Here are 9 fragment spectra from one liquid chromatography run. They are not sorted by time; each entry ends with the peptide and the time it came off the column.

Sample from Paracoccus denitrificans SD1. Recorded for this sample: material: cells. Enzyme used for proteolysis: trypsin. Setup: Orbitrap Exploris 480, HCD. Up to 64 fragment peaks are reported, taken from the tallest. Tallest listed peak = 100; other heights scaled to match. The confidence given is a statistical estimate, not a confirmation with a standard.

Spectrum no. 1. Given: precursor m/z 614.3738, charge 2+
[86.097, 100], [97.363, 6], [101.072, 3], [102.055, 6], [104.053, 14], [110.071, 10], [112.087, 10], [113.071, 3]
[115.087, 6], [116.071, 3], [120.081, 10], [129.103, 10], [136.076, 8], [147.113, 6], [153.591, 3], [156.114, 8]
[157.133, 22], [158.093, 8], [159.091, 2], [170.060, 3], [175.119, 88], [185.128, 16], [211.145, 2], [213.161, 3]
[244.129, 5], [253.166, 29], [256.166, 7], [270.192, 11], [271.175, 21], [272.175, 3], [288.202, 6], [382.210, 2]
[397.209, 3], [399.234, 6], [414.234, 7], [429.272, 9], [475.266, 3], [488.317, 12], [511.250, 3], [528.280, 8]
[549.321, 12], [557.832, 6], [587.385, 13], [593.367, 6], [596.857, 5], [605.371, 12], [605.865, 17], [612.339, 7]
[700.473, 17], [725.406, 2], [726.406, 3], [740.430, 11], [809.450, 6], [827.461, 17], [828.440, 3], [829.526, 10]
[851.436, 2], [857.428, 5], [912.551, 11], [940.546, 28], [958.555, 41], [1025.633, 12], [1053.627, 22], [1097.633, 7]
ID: LREELVSILR
Conf.: 99%
Fragment assignments: 86.097 imm L/I | 102.055 imm E | 112.087 imm R-NH3 | 158.093 y1-NH3 | 175.119 y1 | 213.161 internal LV | 253.166 b2-NH3 | 270.192 b2 | 271.175 y2-NH3 | 288.202 y2 | 382.210 b3-NH3 | 399.234 b3 | 414.234 b7^2+ | 488.317 y4 | 511.250 b4-NH3 | 528.280 b4 | 549.321 y9-NH3^2+ | 557.832 y9^2+ | 587.385 y5 | 605.371 p-H2O^2+ | 605.865 p-NH3^2+ | 700.473 y6 | 740.430 b6 | 809.450 b7-H2O | 827.461 b7 | 912.551 a8 | 940.546 b8 | 958.555 y8 | 1025.633 a9 | 1053.627 b9 | 1097.633 y9-NH3
tR = 61.1 min

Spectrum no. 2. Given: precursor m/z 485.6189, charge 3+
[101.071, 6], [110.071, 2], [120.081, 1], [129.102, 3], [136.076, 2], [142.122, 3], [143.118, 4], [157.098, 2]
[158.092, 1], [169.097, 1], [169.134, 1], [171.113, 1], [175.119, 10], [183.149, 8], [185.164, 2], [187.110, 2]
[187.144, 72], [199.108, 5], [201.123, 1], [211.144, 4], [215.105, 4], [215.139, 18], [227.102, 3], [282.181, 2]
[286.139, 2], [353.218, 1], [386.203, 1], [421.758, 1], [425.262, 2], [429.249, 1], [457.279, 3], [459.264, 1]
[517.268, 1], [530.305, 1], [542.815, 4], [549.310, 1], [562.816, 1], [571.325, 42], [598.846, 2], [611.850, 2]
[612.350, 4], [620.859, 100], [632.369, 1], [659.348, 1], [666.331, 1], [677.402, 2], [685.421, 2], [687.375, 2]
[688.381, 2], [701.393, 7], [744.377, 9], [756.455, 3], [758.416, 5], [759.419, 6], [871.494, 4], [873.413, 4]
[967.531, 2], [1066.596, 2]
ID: TIVGLNRPTAGTVR
Conf.: 99%
Fragment assignments: 129.102 internal VG-CO | 143.118 internal GL-CO | 157.098 internal VG | 158.092 y1-NH3 | 171.113 internal GL | 175.119 y1 | 187.144 a2 | 199.108 internal PT | 201.123 internal TV | 215.139 b2 | 353.218 b4-H2O | 429.249 y8^2+ | 542.815 y10^2+ | 562.816 y11-NH3^2+ | 571.325 y11^2+ | 611.850 y12-H2O^2+ | 612.350 y12-NH3^2+ | 620.859 y12^2+ | 677.402 y13^2+ | 701.393 y7
tR = 32.9 min

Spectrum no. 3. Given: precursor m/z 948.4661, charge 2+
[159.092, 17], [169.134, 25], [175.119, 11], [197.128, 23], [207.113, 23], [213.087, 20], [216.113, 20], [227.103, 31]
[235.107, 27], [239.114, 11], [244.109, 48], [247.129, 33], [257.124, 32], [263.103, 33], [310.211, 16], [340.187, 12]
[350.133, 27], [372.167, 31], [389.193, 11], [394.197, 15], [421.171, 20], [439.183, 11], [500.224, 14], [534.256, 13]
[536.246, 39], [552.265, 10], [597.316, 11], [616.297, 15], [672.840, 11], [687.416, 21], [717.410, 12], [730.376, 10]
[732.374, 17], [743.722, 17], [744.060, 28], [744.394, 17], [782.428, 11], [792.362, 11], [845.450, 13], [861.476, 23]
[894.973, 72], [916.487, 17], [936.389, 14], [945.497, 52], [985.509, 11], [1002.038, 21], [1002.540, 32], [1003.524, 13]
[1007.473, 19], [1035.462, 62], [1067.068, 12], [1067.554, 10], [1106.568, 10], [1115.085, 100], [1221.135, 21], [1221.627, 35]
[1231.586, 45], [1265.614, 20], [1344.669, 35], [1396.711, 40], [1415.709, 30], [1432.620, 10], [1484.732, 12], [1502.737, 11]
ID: GWQQPSDHVPVLASFDL
Conf.: 99%
Fragment assignments: 159.092 imm W | 216.113 a2 | 244.109 b2 | 247.129 y2 | 310.211 internal PVL | 350.133 internal SFD | 372.167 b3 | 394.197 y3 | 421.171 internal ASFD | 500.224 b4 | 534.256 y5-H2O | 536.246 internal PSDHV | 552.265 y5 | 616.297 b11^2+ | 672.840 b12^2+ | 861.476 y8 | 936.389 b8 | 1007.473 a9 | 1035.462 b9 | 1231.586 b11 | 1344.669 b12 | 1396.711 y13 | 1415.709 b13 | 1484.732 b14-H2O | 1502.737 b14
tR = 96.9 min

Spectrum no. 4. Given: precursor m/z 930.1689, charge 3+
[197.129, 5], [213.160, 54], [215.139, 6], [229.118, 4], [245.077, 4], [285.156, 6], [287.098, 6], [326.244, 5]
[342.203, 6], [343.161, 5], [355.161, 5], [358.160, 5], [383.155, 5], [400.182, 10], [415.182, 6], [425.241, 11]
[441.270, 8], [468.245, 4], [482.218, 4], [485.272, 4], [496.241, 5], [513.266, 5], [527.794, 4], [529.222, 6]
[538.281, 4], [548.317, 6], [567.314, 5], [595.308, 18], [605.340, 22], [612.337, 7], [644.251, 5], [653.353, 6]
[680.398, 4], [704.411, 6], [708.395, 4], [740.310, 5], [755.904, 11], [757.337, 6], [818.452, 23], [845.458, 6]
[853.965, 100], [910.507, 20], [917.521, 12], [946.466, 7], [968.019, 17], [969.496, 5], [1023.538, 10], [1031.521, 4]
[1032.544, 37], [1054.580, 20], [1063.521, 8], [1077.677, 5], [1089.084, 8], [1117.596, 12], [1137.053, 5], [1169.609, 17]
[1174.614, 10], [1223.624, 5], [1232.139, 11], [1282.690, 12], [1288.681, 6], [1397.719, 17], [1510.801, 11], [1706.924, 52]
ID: VLLDNGIEDIPVLDIDHVNVGPYIR
Conf.: 99%
Fragment assignments: 197.129 internal PV | 213.160 b2 | 229.118 internal LD | 245.077 internal ED | 285.156 internal NGI | 287.098 internal DNG | 326.244 b3 | 342.203 internal LLD | 343.161 internal LDN | 358.160 internal IED | 400.182 internal LDNG | 415.182 internal GIED | 425.241 internal DIPV | 441.270 b4 | 527.794 y9^2+ | 548.317 y4 | 595.308 b6-NH3 | 605.340 y5 | 612.337 b6 | 653.353 internal PVLDID | 704.411 y6 | 708.395 b7-NH3 | 755.904 y13^2+ | 818.452 y7 | 845.458 y15-NH3^2+ | 853.965 y15^2+ | 910.507 y16^2+ | 917.521 y8 | 968.019 y17^2+ | 969.496 b9 | 1023.538 y18-H2O^2+ | 1032.544 y18^2+ | 1054.580 y9 | 1089.084 y19^2+ | 1117.596 y20^2+ | 1169.609 y10 | 1174.614 y21^2+ | 1223.624 y22-NH3^2+ | 1232.139 y22^2+ | 1282.690 y11 | 1288.681 y23^2+ | 1397.719 y12 | 1510.801 y13 | 1706.924 y15
tR = 102.8 min

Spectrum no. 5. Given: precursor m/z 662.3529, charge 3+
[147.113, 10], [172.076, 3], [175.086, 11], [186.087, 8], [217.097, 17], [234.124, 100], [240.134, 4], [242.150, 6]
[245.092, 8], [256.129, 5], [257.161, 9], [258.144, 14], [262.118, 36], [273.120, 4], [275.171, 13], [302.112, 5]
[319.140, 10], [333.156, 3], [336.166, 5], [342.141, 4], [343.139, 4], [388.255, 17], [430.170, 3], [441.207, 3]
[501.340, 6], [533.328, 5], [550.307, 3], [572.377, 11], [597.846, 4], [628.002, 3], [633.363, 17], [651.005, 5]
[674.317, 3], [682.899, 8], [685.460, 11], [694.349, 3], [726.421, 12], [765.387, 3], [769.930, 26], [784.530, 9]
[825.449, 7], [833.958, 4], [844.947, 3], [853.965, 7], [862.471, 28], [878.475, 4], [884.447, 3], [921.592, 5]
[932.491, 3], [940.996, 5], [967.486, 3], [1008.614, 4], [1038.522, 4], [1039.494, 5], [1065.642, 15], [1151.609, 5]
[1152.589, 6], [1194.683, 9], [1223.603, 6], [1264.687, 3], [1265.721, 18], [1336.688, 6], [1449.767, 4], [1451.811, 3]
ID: NFGQSSVAEGSHVIAIIQK
Conf.: 99%
Fragment assignments: 147.113 y1 | 186.087 internal GQ | 234.124 a2 | 242.150 internal IQ | 245.092 b2-NH3 | 257.161 y2-H2O | 258.144 y2-NH3 | 262.118 b2 | 273.120 internal GQS | 275.171 y2 | 302.112 b3-NH3 | 319.140 b3 | 333.156 internal FGQ | 388.255 y3 | 430.170 b4-NH3 | 501.340 y4 | 533.328 y10^2+ | 572.377 y5 | 597.846 y11^2+ | 633.363 y12^2+ | 682.899 y13^2+ | 685.460 y6 | 769.930 y15^2+ | 784.530 y7 | 825.449 y16-NH3^2+ | 833.958 y16^2+ | 853.965 y17-NH3^2+ | 862.471 y17^2+ | 921.592 y8 | 1008.614 y9 | 1065.642 y10 | 1194.683 y11 | 1265.721 y12 | 1451.811 y14
tR = 62.4 min

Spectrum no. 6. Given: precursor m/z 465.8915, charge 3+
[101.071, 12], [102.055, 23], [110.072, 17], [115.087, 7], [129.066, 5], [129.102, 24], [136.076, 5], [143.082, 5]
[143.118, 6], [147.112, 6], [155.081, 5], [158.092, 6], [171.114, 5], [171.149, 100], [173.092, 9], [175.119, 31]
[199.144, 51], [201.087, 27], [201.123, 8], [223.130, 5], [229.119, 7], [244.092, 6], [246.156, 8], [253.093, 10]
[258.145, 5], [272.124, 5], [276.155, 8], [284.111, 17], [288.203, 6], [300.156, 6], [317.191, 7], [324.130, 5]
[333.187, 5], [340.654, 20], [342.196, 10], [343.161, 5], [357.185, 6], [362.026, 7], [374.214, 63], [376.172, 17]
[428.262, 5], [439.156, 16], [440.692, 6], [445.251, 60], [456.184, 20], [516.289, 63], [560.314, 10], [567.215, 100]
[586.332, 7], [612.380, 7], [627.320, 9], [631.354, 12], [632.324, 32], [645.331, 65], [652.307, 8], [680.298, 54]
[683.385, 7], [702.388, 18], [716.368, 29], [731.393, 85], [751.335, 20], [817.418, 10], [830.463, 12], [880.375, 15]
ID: HDADQLAEAAGAAR
Conf.: 99%
Fragment assignments: 101.071 imm Q | 102.055 imm E | 110.072 imm H | 115.087 internal AA-CO | 129.066 internal AG | 143.082 internal AA | 158.092 y1-NH3 | 173.092 internal AE-CO | 175.119 y1 | 201.087 internal AE | 223.130 y5^2+ | 244.092 internal DQ | 246.156 y2 | 253.093 b2 | 272.124 internal AEA | 284.111 b5^2+ | 317.191 y3 | 324.130 b3 | 340.654 b6^2+ | 343.161 internal AEAA | 357.185 y4-NH3 | 374.214 y4 | 376.172 b7^2+ | 439.156 b4 | 440.692 b8^2+ | 445.251 y5 | 516.289 y6 | 567.215 b5 | 627.320 y7-H2O | 645.331 y7 | 652.307 a6 | 680.298 b6 | 716.368 y8 | 751.335 b7 | 880.375 b8
tR = 24.6 min

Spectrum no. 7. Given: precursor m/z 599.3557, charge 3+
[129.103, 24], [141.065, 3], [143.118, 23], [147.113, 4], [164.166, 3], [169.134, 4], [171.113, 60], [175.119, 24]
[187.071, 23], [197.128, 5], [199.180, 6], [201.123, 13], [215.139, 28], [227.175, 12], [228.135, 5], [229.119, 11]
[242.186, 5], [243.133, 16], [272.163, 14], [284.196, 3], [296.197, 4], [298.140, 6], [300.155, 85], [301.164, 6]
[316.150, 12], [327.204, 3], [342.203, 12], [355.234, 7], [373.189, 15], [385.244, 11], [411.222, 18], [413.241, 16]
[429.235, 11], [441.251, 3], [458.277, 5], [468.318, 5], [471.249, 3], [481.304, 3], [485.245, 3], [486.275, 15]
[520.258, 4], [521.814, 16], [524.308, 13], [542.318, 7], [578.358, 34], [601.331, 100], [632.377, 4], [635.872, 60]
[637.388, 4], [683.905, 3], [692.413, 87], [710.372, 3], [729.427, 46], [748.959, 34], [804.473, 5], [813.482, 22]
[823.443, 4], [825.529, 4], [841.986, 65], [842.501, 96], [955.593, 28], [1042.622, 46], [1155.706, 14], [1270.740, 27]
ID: LGELIDLSILKPVTER
Conf.: 99%
Fragment assignments: 143.118 a2 | 169.134 internal PV-CO | 171.113 b2 | 175.119 y1 | 187.071 internal GE | 197.128 internal PV | 199.180 internal LI-CO | 201.123 internal LS | 215.139 internal EL-CO | 227.175 internal LI | 229.119 internal ID | 242.186 internal LK | 243.133 internal EL | 272.163 a3 | 298.140 internal DLS-H2O | 300.155 b3 | 301.164 y5^2+ | 316.150 internal DLS | 342.203 internal LID | 385.244 a4 | 413.241 b4 | 429.235 internal IDLS | 521.814 y9^2+ | 578.358 y10^2+ | 601.331 y5 | 635.872 y11^2+ | 683.905 y12-NH3^2+ | 692.413 y12^2+ | 729.427 y6 | 748.959 y13^2+ | 804.473 y14-H2O^2+ | 813.482 y14^2+ | 823.443 b8-H2O | 841.986 y15^2+ | 842.501 y7 | 955.593 y8 | 1042.622 y9 | 1155.706 y10 | 1270.740 y11
tR = 94.1 min

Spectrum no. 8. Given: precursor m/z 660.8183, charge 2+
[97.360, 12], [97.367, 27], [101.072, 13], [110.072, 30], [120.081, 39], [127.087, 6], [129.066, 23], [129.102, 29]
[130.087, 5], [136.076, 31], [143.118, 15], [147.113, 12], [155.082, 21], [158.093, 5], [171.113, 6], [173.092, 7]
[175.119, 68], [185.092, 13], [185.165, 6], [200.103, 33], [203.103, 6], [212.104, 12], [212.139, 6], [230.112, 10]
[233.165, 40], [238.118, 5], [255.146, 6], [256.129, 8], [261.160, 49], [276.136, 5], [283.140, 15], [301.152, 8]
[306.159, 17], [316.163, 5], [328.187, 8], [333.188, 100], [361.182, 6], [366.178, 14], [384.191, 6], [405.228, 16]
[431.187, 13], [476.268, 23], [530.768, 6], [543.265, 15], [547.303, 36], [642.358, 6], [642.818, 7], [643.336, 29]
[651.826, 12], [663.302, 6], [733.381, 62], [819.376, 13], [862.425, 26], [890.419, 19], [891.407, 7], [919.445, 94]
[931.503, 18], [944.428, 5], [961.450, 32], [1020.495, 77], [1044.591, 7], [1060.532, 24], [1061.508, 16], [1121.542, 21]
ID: AGATTGEWAAVMR
Conf.: 99%
Fragment assignments: 101.072 a2 | 129.066 b2 | 143.118 internal AV-CO | 155.082 internal AT-H2O | 158.093 y1-NH3 | 171.113 internal AV | 173.092 internal AT | 175.119 y1 | 185.092 internal TT-H2O | 200.103 b3 | 203.103 internal TT | 212.104 internal GAT-H2O | 230.112 internal GAT | 283.140 b4-H2O | 301.152 b4 | 306.159 y2 | 384.191 b5-H2O | 405.228 y3 | 476.268 y4 | 547.303 y5 | 733.381 y6 | 862.425 y7 | 919.445 y8 | 1020.495 y9 | 1121.542 y10
tR = 52.8 min

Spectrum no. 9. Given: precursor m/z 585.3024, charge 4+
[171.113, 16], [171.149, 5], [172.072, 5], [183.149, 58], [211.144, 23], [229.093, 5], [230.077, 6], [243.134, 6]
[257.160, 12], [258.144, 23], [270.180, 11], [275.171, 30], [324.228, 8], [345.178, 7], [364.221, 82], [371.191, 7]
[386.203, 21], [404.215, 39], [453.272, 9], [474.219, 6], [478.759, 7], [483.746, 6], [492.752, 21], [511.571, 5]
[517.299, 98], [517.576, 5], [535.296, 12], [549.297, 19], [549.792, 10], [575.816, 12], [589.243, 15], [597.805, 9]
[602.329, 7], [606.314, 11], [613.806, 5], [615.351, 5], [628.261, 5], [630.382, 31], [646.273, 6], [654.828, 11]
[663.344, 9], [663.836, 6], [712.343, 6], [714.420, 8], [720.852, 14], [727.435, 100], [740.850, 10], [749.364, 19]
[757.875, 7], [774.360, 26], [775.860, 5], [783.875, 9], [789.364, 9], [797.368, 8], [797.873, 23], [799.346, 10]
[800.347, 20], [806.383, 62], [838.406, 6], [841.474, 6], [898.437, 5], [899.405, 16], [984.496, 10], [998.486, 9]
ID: KTDEDGKPILNNDGNPILEQK
Conf.: 99%
Fragment assignments: 172.072 internal GN | 183.149 internal PI-CO | 211.144 internal PI | 229.093 internal NN | 230.077 internal ND | 243.134 internal LE | 257.160 y2-H2O | 258.144 y2-NH3 | 275.171 y2 | 324.228 internal PIL | 345.178 b3 | 364.221 y6^2+ | 371.191 internal LEQ | 386.203 y3-H2O | 404.215 y3 | 453.272 internal PILE | 474.219 b4 | 483.746 b9-H2O^2+ | 492.752 b9^2+ | 517.299 y4 | 549.297 b10^2+ | 589.243 b5 | 597.805 b11-NH3^2+ | 606.314 b11^2+ | 628.261 b6-H2O | 630.382 y5 | 646.273 b6 | 654.828 b12-NH3^2+ | 663.344 b12^2+ | 712.343 b13-NH3^2+ | 720.852 b13^2+ | 727.435 y6 | 740.850 b14-NH3^2+ | 749.364 b14^2+ | 774.360 b7 | 797.368 b15-H2O^2+ | 797.873 b15-NH3^2+ | 806.383 b15^2+ | 841.474 y7 | 984.496 b9
tR = 39.2 min